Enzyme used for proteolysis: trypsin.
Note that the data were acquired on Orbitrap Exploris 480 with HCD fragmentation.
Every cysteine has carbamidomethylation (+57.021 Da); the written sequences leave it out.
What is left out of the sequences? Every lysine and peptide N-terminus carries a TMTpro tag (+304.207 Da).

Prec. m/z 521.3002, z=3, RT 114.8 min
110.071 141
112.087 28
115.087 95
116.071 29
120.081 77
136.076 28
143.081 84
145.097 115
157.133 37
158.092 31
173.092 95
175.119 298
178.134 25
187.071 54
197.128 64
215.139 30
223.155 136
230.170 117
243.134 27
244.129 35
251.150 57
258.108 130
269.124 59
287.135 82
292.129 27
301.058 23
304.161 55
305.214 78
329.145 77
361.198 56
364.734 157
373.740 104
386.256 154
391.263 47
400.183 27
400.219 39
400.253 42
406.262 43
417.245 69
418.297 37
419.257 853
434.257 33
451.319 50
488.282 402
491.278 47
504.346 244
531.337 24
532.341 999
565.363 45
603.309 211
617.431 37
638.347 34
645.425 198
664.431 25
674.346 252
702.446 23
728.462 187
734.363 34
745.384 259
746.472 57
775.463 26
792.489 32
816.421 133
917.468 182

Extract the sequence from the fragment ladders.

Charge 3+ and m/z 521.3002 put the neutral mass of the precursor at 1560.879 Da.

y series | from C-terminus | start H2O + H+ (19.018):
y1 175.119: +156.101 = R
y2 304.161: +129.042 = E
y3 417.245: +113.084 = L/I
y4 488.282: +71.037 = A
y5 603.309: +115.027 = D
y6 674.346: +71.037 = A
y7 745.384: +71.038 = A
y8 816.421: +71.037 = A
y9 917.468: +101.047 = T
Between the last y ion and the whole peptide (MH+): 644.42 = an unassigned stretch

Starting from a proton (1.007), the b series reads from the N-terminus:
b1 419.257: +418.250 = N with the terminal +304.21
b2 532.341: +113.084 = L/I
b3 645.425: +113.084 = L/I
b4 746.472: +101.047 = T

Match: NLLTAAADAIER, calculated mass 1560.880 Da. The masses do not tell L from I, so that choice is not read from the ladders.

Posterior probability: 99%
Peaks accounted for: imm. R-NH3 (112.087), int. AA-CO (115.087), int. AA (143.081), int. TA-CO (145.097), y1-NH3 (158.092), int. TA (173.092), y1 (175.119), int. AD (187.071), int. LT-H2O (197.128), int. LT (215.139), int. IE (243.134), int. TAA (244.129), int. AAD (258.108), y2-NH3 (287.135), y2 (304.161), tag ion (305.214), int. AAAD (329.145), a1 (391.263), y3-NH3 (400.219), y3 (417.245), b1 (419.257), y4 (488.282), a2 (504.346), b2 (532.341), y5 (603.309), a3 (617.431), b3 (645.425), y6 (674.346), b4-H2O (728.462), y7 (745.384), b4 (746.472), y8 (816.421), y9 (917.468)